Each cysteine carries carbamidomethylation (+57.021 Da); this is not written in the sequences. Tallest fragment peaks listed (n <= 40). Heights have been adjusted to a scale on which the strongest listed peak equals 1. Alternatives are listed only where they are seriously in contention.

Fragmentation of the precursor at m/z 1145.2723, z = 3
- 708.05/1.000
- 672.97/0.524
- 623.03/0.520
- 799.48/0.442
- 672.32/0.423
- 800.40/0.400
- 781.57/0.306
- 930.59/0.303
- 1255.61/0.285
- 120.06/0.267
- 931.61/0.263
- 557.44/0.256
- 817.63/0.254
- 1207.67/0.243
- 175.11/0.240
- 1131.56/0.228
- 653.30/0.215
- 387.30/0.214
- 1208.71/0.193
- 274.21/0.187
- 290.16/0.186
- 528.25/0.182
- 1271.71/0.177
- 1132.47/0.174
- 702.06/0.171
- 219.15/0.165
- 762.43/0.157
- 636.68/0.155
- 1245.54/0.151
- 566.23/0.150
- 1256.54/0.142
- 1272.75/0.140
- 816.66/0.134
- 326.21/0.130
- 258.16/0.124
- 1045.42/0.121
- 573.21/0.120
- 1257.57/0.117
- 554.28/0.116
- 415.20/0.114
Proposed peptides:
* FPIGISFPAGSGLVAFAAATGVM[Oxidation]PLDMPESVLVR	85%
Elemental formula: C158H249N37O44S2
Calculated monoisotopic mass: 3432.7826 Da
Backbone bonds with an ion: 15 of 33
Precursor neutral mass: 3432.795 Da
Labelled peaks:
- y1, 175.11
- y2, 274.21
- y3, 387.30
- y7, 799.48
- y9, 1045.42
- y11, 1255.61
- y12++, 702.06
- b4, 415.20
- b5, 528.25
- b7, 762.43
- b12, 1131.56
- b13++, 623.03
- b14++, 672.32
- b15++, 708.05
- b16++, 781.57
- y8 or b9, 930.59
- Imm-F, 120.06
- b12 iso1, 1132.47
- y11 iso1, 1256.54

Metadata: Organism: Salmonella phage SPN3US. Sample conditions: material: cells; medium: M9CA medium with glucose. For digestion, trypsin was used. The instrument in this experiment was Orbitrap Fusion Lumos. MS2 resolution: low (0.5 m/z tolerance).